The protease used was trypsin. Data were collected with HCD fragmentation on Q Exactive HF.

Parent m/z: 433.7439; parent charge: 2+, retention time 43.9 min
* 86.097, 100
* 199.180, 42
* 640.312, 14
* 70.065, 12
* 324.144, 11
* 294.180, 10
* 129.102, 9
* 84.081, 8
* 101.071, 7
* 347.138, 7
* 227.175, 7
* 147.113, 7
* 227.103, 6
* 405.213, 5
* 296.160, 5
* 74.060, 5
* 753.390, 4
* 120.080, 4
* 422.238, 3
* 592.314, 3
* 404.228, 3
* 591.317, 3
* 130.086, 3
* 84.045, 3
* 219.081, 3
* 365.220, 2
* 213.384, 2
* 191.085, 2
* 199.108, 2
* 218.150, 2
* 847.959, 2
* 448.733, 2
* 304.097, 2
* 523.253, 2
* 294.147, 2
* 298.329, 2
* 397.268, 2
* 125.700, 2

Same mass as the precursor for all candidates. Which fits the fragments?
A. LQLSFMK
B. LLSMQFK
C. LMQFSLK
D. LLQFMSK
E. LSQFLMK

Candidate B.

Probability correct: 0.99
Fragment annotation: 147.113 -> y_1 +K | 294.180 -> y_2 +F | 422.238 -> y_3 +Q | 640.312 -> y_5 +SM | 753.390 -> y_6 +L | 227.175 -> b_2 +LL | 129.102 -> y_1-H2O | 130.086 -> y_1-NH3 | 404.228 -> y_3-H2O | 405.213 -> y_3-NH3 | 199.180 -> a_2 | 191.085 -> internal SM-CO | 219.081 -> internal SM | 347.138 -> internal SMQ | 84.045 -> immonium Q-NH3 | 84.081 -> immonium K-NH3 | 86.097 -> immonium L/I | 101.071 -> immonium Q | 120.080 -> immonium F